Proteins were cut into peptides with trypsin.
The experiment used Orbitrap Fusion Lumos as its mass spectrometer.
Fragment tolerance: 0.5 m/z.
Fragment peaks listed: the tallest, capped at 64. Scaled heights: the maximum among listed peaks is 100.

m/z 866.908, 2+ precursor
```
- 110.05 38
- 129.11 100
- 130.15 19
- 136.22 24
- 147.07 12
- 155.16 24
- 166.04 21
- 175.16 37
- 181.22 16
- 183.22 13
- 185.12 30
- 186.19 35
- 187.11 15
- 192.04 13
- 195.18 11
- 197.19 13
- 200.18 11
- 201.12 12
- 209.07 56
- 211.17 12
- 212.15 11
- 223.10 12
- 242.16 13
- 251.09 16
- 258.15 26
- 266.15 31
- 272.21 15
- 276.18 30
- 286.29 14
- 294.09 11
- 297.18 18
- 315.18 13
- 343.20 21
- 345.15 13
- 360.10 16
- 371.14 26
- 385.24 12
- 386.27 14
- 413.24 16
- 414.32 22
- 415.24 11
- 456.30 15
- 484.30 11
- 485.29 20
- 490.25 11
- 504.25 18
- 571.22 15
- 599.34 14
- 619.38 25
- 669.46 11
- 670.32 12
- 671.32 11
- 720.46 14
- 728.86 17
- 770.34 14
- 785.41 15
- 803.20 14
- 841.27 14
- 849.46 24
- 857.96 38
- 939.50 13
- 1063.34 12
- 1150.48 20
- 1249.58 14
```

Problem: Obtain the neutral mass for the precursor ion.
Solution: Computed: 1731.801 Da. Method: (m/z − 1.00728) × 2.

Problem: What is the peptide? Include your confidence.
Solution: AHGFAVSLESDDVETR
Confidence in the match: confident, 99%
Alternative assignments: n/a

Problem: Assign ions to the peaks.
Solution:
- 110.05: Imm-H
- 175.16: y1
- 181.22: a2
- 209.07: b2
- 258.15: y2-H2O
- 266.15: b3
- 276.18: y2
- 385.24: a4
- 413.24: b4
- 456.30: a5
- 484.30: b5
- 504.25: y4
- 619.38: y5
- 670.32: b7
- 857.96: parent-H2O^2
- 1150.48: y10
- 1249.58: y11

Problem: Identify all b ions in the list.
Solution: b2, b3, b4, b5 and b7.

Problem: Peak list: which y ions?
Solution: y1, y2, y4, y5, y10 and y11.